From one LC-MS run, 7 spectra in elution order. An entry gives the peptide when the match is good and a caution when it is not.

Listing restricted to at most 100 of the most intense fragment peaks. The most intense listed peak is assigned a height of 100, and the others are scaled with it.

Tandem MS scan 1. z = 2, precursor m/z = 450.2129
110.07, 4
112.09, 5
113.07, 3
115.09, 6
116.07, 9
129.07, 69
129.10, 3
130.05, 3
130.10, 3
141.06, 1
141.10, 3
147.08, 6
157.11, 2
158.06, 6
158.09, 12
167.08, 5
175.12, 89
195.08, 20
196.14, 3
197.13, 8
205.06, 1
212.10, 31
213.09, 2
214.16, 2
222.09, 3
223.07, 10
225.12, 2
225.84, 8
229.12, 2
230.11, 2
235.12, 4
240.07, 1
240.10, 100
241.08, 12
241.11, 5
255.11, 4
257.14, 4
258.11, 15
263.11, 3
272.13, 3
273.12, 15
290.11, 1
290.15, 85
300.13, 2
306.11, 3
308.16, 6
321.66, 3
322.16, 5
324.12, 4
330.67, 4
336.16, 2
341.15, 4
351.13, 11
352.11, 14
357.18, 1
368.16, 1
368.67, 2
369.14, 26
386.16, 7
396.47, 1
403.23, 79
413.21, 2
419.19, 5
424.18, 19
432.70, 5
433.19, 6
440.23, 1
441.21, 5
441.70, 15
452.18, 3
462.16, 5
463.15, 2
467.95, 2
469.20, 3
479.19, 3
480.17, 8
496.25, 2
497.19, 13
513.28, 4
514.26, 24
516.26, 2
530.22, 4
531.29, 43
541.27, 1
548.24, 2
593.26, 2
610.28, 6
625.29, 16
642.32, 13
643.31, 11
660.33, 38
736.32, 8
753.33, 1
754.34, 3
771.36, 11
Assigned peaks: {"175.12": "y1", "290.15": "y2", "403.23": "y3", "531.29": "y4", "660.33": "y5", "330.67": "y5++", "240.10": "b2", "369.14": "b3", "497.19": "b4", "610.28": "b5", "157.11": "y1-H2O", "158.09": "y1-NH3", "272.13": "y2-H2O", "273.12": "y2-NH3", "513.28": "y4-H2O", "514.26": "y4-NH3", "257.14": "y4-H2O++", "642.32": "y5-H2O", "643.31": "y5-NH3", "321.66": "y5-H2O++", "322.16": "y5-NH3++", "771.36": "y6-NH3", "222.09": "b2-H2O", "223.07": "b2-NH3", "351.13": "b3-H2O", "352.11": "b3-NH3", "479.19": "b4-H2O", "480.17": "b4-NH3", "593.26": "b5-NH3", "212.10": "a2", "341.15": "a3", "441.21": "precursor-H2O++", "441.70": "precursor-NH3++", "229.12": "internal LD", "230.11": "internal QE-CO", "258.11": "internal QE", "357.18": "internal QLD", "112.09": "immonium R-NH3"}
Rank 1: E[-18.0106]QEQLDR
Match probability: 0.85
Modifications: dehydration on E1 | Elemental formula: C36H58N12O15 | Taxon: Homo sapiens

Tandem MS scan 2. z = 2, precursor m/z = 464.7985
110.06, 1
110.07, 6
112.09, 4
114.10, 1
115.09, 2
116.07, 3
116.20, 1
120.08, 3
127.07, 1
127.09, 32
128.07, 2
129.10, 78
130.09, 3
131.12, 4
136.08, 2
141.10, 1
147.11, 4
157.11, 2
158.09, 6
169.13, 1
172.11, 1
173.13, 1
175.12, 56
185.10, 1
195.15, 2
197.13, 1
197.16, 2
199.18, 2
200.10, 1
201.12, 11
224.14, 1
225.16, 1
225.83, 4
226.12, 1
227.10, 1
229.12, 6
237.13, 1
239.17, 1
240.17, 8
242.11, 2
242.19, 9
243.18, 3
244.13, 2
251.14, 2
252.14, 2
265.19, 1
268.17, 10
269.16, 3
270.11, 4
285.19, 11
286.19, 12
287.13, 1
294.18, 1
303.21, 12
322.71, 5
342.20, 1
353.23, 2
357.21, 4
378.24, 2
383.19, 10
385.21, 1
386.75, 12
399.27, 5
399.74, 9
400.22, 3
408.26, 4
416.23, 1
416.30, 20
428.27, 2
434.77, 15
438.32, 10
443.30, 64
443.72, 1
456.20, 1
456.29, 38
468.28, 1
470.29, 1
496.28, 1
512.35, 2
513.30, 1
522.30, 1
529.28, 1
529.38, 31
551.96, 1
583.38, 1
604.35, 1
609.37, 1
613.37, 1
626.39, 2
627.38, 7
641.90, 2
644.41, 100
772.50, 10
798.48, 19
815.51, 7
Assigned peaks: {"175.12": "y1", "303.21": "y2", "416.30": "y3", "529.38": "y4", "265.19": "y4++", "644.41": "y5", "322.71": "y5++", "772.50": "y6", "386.75": "y6++", "285.19": "b2", "513.30": "b4", "157.11": "y1-H2O", "158.09": "y1-NH3", "286.19": "y2-NH3", "399.27": "y3-NH3", "512.35": "y4-NH3", "627.38": "y5-NH3", "378.24": "y6-NH3++", "268.17": "b2-NH3", "383.19": "b3-NH3", "496.28": "b4-NH3", "129.10": "a1", "456.29": "precursor-NH3++", "201.12": "internal DI-CO", "229.12": "internal DI", "242.19": "internal IK", "244.13": "internal KD", "342.20": "internal DII", "357.21": "internal KDI", "470.29": "internal KDII", "112.09": "immonium R-NH3"}
Rank 1: [+43.0058]-LKDIIKR
Match probability: 0.55
Other contenders: LK[+43.0058]DIIKR, probability 0.35

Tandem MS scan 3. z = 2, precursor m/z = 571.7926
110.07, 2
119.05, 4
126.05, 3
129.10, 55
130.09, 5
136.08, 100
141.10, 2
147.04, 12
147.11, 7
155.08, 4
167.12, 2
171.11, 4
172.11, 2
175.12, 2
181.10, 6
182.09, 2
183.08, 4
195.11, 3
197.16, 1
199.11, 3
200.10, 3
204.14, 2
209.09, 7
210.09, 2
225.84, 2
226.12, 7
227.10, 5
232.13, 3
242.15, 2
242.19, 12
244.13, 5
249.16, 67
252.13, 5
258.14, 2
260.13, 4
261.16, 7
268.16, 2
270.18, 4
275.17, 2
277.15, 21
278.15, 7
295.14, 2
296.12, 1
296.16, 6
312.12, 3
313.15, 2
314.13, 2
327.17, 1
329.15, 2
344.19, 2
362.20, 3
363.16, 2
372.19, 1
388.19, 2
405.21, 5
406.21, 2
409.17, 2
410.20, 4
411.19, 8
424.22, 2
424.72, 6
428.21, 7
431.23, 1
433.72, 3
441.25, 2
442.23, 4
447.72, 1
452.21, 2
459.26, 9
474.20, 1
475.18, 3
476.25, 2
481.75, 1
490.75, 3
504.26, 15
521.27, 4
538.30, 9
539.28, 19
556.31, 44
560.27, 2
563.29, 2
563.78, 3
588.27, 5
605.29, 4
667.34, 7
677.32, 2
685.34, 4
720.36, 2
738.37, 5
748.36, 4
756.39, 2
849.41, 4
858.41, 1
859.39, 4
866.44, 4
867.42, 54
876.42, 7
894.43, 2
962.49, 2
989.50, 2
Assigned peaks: {"147.11": "y1", "261.16": "y2", "362.20": "y3", "459.26": "y4", "556.31": "y5", "667.34": "y6", "738.37": "y7", "866.44": "y8", "433.72": "y8++", "277.15": "b2", "405.21": "b3", "476.25": "b4", "129.10": "y1-H2O", "130.09": "y1-NH3", "244.13": "y2-NH3", "344.19": "y3-H2O", "441.25": "y4-H2O", "442.23": "y4-NH3", "538.30": "y5-H2O", "539.28": "y5-NH3", "720.36": "y7-H2O", "849.41": "y8-NH3", "424.72": "y8-H2O++", "962.49": "y9-NH3", "481.75": "y9-NH3++", "388.19": "b3-NH3", "249.16": "a2", "563.29": "precursor-NH3++", "155.08": "internal AE[-18.0106]-CO", "167.12": "internal PP-CO", "171.11": "internal PT-CO", "172.11": "internal QA-CO", "181.10": "internal E[-18.0106]P-CO", "183.08": "internal AE[-18.0106]", "195.11": "internal PP", "199.11": "internal PT", "200.10": "internal QA", "209.09": "internal E[-18.0106]P", "242.15": "internal IQ", "295.14": "internal PTN-H2O", "296.16": "internal PPT", "313.15": "internal PTN", "410.20": "internal PPTN", "424.22": "internal IQAE[-18.0106]", "136.08": "immonium Y"}
Rank 1: YIQAE[-18.0106]PPTNK
Match probability: 0.80
Other contenders: YIQAEPPT[-18.0106]NK, probability 0.05
Taxon: Homo sapiens

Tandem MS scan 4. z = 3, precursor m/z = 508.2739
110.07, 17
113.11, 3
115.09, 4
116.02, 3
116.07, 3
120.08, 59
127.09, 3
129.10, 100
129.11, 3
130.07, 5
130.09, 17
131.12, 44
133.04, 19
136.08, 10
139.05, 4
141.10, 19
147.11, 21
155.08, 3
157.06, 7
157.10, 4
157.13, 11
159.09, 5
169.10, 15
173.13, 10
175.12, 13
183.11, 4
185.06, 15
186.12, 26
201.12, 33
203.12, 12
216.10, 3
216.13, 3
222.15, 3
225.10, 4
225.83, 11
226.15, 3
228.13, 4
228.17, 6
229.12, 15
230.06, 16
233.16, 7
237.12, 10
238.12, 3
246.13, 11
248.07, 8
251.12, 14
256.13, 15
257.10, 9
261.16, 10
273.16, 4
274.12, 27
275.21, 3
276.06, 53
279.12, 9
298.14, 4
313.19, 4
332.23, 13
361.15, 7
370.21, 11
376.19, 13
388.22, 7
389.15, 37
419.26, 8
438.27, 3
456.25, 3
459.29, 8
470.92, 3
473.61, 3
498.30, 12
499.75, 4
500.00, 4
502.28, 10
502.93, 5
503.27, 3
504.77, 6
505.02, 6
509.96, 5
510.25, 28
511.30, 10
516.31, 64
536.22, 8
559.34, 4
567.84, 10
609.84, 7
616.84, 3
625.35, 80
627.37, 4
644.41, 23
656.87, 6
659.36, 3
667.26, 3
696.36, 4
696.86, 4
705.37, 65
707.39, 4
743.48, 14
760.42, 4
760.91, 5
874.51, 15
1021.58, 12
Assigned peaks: {"147.11": "y1", "332.23": "y2", "419.26": "y3", "516.31": "y4", "644.41": "y5", "743.48": "y6", "874.51": "y7", "1021.58": "y8", "511.30": "y8++", "567.84": "y9++", "625.35": "y10++", "705.37": "y11++", "274.12": "b2", "389.15": "b3", "129.10": "y1-H2O", "130.09": "y1-NH3", "498.30": "y4-H2O", "616.84": "y10-NH3++", "696.36": "y11-H2O++", "696.86": "y11-NH3++", "246.13": "a2", "361.15": "a3", "502.28": "precursor-H2O+++", "201.12": "internal DL-CO", "226.15": "internal KP", "228.17": "internal VK", "229.12": "internal DL", "233.16": "internal LF-CO", "248.07": "internal C[+57.0215]D-CO", "251.12": "internal FM-CO", "261.16": "internal LF", "273.16": "internal SK[+57.0215]", "276.06": "internal C[+57.0215]D", "279.12": "internal FM", "313.19": "internal KPS", "370.21": "internal PSK[+57.0215]", "376.19": "internal DLF", "536.22": "internal C[+57.0215]DLF", "120.08": "immonium F", "133.04": "immonium C(cam)"}
Rank 1: LC[+57.0215]DLFMVKPSK[+57.0215]K
Match probability: 0.75

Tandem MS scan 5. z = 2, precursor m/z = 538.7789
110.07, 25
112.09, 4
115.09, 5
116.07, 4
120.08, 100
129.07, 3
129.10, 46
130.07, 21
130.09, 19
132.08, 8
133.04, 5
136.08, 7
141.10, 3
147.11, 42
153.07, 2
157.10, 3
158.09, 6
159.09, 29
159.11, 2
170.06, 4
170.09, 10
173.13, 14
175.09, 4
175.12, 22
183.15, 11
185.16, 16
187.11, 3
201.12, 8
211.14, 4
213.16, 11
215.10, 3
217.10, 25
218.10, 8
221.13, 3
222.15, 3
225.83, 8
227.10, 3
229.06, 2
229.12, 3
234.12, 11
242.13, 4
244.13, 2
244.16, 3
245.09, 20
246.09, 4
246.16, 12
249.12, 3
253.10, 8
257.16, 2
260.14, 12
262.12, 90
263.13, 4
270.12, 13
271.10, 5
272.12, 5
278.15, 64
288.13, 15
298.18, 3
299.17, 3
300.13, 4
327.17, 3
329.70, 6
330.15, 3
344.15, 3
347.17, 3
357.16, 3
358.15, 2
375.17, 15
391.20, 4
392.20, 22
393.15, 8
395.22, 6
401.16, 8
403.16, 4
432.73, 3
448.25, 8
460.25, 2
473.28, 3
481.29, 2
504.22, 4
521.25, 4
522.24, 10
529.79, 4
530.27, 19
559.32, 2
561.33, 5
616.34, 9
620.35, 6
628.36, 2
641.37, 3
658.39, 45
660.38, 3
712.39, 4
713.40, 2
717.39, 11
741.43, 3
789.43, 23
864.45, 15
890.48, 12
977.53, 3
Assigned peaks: {"175.12": "y1", "448.25": "y4", "561.33": "y5", "658.39": "y6", "329.70": "y6++", "789.43": "y7", "395.22": "y7++", "890.48": "y8", "288.13": "b2", "158.09": "y1-NH3", "257.16": "y2-NH3", "641.37": "y6-NH3", "270.12": "b2-H2O", "401.16": "b3-H2O", "260.14": "a2", "530.27": "precursor-NH3++", "298.18": "internal PIS", "330.15": "internal TMP", "112.09": "immonium R-NH3", "159.09": "immonium W"}
Rank 1: WTMPISSVR
Match probability: 0.99
Modifications: none | Elemental formula: C48H77N13O13S | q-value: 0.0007 | Taxon: Homo sapiens

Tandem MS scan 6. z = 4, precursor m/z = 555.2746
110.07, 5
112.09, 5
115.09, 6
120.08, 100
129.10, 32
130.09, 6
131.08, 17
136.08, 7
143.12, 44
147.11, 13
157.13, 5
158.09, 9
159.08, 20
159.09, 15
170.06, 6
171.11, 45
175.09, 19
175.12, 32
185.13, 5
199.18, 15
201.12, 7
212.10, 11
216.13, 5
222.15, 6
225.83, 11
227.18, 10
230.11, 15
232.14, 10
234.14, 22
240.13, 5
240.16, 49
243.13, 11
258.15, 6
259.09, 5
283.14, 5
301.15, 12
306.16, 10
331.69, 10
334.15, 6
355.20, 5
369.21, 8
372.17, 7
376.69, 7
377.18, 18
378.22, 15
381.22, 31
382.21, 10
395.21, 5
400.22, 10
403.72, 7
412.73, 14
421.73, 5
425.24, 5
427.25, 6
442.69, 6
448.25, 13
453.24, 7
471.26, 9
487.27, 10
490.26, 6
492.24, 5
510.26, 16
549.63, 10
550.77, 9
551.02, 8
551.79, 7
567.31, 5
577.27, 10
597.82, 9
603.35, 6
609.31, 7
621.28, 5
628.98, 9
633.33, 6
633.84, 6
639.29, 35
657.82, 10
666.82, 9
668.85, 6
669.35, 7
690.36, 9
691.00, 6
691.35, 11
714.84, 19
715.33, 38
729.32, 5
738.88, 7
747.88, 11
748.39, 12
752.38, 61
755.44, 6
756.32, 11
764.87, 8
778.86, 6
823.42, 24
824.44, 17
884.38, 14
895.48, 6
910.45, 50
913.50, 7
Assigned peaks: {"175.12": "y1", "377.18": "y3", "490.26": "y4", "603.35": "y5", "487.27": "y8++", "551.79": "y9++", "657.82": "y11++", "715.33": "y12++", "764.87": "y13++", "510.26": "y13+++", "628.98": "y16+++", "691.00": "y17+++", "334.15": "b2", "577.27": "b4", "690.36": "b5", "395.21": "b6++", "158.09": "y1-NH3", "306.16": "a2", "550.77": "precursor-H2O++++", "551.02": "precursor-NH3++++", "112.09": "immonium R-NH3", "120.08": "immonium F", "159.09": "immonium W"}
Rank 1: FWKDIVDDN[-17.0265]EVRDLISDR
Match probability: 0.70

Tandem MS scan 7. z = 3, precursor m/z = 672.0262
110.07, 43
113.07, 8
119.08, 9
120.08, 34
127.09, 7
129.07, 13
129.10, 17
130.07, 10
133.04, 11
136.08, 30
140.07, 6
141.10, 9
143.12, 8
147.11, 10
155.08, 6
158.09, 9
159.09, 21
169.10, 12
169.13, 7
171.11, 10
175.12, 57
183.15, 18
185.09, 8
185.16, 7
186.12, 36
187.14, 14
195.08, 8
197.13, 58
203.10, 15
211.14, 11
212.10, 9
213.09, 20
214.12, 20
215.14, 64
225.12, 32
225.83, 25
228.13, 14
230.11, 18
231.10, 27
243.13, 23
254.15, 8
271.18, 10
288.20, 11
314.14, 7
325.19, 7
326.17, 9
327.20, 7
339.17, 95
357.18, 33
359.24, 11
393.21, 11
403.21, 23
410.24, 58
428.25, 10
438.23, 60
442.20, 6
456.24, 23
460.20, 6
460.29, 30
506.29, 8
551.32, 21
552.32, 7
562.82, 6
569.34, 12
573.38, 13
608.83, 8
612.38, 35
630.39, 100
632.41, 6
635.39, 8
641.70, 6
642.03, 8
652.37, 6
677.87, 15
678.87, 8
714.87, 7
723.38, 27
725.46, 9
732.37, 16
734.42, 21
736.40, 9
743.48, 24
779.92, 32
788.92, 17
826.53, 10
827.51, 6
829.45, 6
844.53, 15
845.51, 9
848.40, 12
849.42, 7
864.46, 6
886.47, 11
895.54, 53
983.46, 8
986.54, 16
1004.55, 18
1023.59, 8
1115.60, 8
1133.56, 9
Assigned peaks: none
Rank 1: unidentified

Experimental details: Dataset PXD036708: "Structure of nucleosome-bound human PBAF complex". The sample is from Homo sapiens. Experimental condition: strain: Expi293F; material: purified recombinant PBAF complex bound to acetylated nucleosome; treatment: DSS cross-linking with ADP-BeF3. Digestion: trypsin. The mass spectrometer used was Q Exactive, with HCD as the fragmentation method.